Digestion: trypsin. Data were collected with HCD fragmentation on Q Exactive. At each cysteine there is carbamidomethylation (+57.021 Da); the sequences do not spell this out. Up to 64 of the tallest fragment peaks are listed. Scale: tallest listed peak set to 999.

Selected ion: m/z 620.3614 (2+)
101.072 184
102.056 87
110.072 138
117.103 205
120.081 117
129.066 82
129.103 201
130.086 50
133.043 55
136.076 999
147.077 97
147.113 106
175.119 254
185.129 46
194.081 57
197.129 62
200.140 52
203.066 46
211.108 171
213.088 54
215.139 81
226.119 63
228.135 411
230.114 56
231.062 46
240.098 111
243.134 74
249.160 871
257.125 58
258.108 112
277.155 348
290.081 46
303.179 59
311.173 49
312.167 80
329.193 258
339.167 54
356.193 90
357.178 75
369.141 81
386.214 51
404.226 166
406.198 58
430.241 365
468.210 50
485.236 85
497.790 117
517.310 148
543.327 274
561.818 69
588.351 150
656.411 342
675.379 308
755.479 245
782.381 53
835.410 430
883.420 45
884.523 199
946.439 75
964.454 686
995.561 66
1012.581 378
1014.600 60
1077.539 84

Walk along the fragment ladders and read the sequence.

The precursor ion at m/z 620.3614 carries charge 2+, so its neutral mass is 1238.708 Da.

y ions read from the C-terminal end; the starting point is water plus a proton (19.018):
y1 175.119: +156.101 = R
y3 329.193: +154.074 = maybe G + P; order not shown
y4 430.241: +101.048 = T
y5 543.327: +113.086 = L/I
y6 656.411: +113.084 = L/I
y7 755.479: +99.068 = V
y8 884.523: +129.044 = E
y9 1012.581: +128.058 = Q
From the last y ion to the intact peptide (MH+): 227.13 = maybe A + R, or L/I + N, or Q + V; order not shown

From the N-terminus, the b series, with one proton (1.007) as its origin:
b2 228.135: +227.128 = maybe A + R, or L/I + N, or Q + V; order not shown
b3 356.193: +128.058 = Q
b4 485.236: +129.043 = E

From these steps alone: <gap 227.128>QEVLLT<gap 154.074>R. Any L could be I.

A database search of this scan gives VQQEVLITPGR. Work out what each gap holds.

- VQ: calculated 227.127, observed 227.128
- PG: calculated 154.074, observed 154.074
Calculated mass 1238.698 Da; observed 1238.708 Da.

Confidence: 99%
Labelled peaks: b2+ (228.135) | y9+ (1012.581) | y4+ (430.241) | y6+ (656.411) | y5+ (543.327) | y3+ (329.193) | y1+ (175.119) | y7+ (755.479) | y8+ (884.523) | Imm-Q (101.072) | b2-NH3+ (211.108) | y9-H2O++ (497.790) | b3+ (356.193) | Imm-E (102.056) | b4+ (485.236) | y3-NH3+ (312.167) | QEV internal (357.178) | y10-H2O++ (561.818) | y9-NH3+ (995.561) | b3-NH3+ (339.167) | a2+ (200.140) | b4-NH3+ (468.210)